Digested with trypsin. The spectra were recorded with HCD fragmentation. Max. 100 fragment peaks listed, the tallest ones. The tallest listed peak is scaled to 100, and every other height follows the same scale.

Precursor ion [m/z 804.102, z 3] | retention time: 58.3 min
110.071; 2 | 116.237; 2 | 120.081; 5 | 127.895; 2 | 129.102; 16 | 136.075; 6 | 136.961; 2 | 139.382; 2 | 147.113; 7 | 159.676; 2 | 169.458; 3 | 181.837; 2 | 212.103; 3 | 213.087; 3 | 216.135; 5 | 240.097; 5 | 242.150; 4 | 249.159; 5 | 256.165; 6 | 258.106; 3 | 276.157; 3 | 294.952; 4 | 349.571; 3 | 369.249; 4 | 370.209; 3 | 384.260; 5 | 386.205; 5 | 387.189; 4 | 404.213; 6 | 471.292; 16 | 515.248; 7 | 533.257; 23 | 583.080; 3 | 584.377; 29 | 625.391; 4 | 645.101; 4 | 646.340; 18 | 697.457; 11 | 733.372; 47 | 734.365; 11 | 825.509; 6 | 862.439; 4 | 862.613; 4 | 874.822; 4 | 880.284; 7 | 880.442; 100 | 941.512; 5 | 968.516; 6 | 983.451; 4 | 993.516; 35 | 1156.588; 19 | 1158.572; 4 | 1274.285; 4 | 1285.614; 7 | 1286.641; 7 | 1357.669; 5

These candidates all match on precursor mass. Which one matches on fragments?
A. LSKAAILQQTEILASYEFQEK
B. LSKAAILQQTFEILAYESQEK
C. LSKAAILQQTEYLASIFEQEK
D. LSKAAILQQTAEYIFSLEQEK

LSKAAILQQTAEYIFSLEQEK, listed as D.

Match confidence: 0.99
Fragment assignments:
ion	m/z
y1	147.113
y2	276.157
y3	404.213
y4	533.257
y5	646.340
y6	733.372
y7	880.442
y8	993.516
y9	1156.588
b5	471.292
b6	584.377
b7	697.457
b8	825.509
y1-H2O	129.102
y3-H2O	386.205
y3-NH3	387.189
y4-H2O	515.248
y7-H2O	862.439
internal SK	216.135
internal EQ-H2O	240.097
internal LQ	242.150
internal AAI	256.165
internal EQ	258.106
internal AAIL	369.249
internal LQQ	370.209
internal KAAI	384.260
imm. F	120.081
imm. Y	136.075